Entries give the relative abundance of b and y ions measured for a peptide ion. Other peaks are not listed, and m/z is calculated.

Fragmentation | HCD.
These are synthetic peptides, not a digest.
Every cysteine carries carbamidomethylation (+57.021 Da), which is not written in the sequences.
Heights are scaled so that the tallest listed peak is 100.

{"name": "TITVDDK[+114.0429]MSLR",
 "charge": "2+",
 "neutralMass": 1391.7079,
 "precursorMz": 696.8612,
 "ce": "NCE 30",
 "m_z": [175.119, 215.139, 288.203, 316.187, 375.235, 489.737, 506.276, 539.271, 589.795, 748.413, 863.440, 978.467, 1077.536, 1178.583],
 "intensity": [12, 51, 4, 25, 16, 7, 13, 9, 26, 19, 28, 87, 41, 100],
 "annotation": ["y1", "b2", "y2", "b3", "y3", "y7²⁺", "y4", "y8²⁺", "y9²⁺", "y5", "y6", "y7", "y8", "y9"]}

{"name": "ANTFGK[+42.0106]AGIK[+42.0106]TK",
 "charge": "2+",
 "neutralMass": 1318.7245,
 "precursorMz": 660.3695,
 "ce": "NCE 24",
 "m_z": [147.113, 186.087, 248.160, 287.135, 415.261, 418.266, 434.203, 443.771, 491.225, 517.306, 531.350, 567.830, 588.372, 624.851, 659.409, 661.330, 732.367, 789.389, 829.514, 886.536, 902.473, 1033.604, 1072.579, 1134.652, 1173.626],
 "intensity": [8, 23, 20, 36, 2, 32, 6, 4, 4, 18, 8, 40, 56, 6, 70, 11, 7, 2, 19, 100, 9, 42, 5, 17, 3],
 "annotation": ["y1", "b2", "y2", "b3", "y7²⁺", "y3", "b4", "y8²⁺", "b5", "y9²⁺", "y4", "y10²⁺", "y5", "y11²⁺", "y6", "b6", "b7", "b8", "y7", "y8", "b9", "y9", "b10", "y10", "b11"]}

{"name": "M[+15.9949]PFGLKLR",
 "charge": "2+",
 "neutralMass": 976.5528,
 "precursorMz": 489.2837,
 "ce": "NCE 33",
 "m_z": [175.119, 245.095, 288.203, 293.705, 367.240, 392.164, 415.766, 416.298, 529.382, 586.404, 733.472, 830.525],
 "intensity": [26, 12, 15, 4, 21, 12, 51, 12, 13, 100, 66, 47],
 "annotation": ["y1", "b2", "y2", "y5²⁺", "y6²⁺", "b3", "y7²⁺", "y3", "y4", "y5", "y6", "y7"]}

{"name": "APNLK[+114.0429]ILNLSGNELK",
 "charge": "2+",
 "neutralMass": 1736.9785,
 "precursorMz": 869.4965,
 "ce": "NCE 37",
 "m_z": [147.113, 169.097, 260.197, 283.140, 389.239, 396.224, 503.282, 560.304, 638.362, 647.336, 751.446, 760.420, 833.978, 874.463, 987.547, 1100.631, 1342.769, 1455.853],
 "intensity": [23, 22, 29, 64, 12, 35, 15, 39, 37, 53, 15, 33, 8, 59, 100, 90, 29, 13],
 "annotation": ["y1", "b2", "y2", "b3", "y3", "b4", "y4", "y5", "b5", "y6", "b6", "y7", "y14²⁺", "y8", "y9", "y10", "y11", "y12"]}

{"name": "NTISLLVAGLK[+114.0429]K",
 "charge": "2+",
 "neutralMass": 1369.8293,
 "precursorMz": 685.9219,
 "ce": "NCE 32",
 "m_z": [147.113, 216.098, 329.182, 389.251, 416.214, 502.335, 529.298, 559.356, 578.377, 628.900, 630.393, 642.382, 729.462, 741.451, 842.546, 955.630, 1042.662, 1155.746],
 "intensity": [6, 51, 20, 32, 15, 10, 7, 54, 3, 2, 74, 7, 75, 2, 68, 29, 100, 27],
 "annotation": ["y1", "b2", "b3", "y2", "b4", "y3", "b5", "y4", "y10²⁺", "y11²⁺", "y5", "b6", "y6", "b7", "y7", "y8", "y9", "y10"]}

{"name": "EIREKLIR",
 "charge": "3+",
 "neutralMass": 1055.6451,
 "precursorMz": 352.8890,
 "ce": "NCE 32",
 "m_z": [175.119, 201.147, 288.203, 401.287, 407.767, 464.309, 528.278, 529.382, 656.373, 658.425],
 "intensity": [62, 3, 100, 85, 27, 29, 9, 8, 8, 6],
 "annotation": ["y1", "y3²⁺", "y2", "y3", "y6²⁺", "y7²⁺", "b4", "y4", "b5", "y5"]}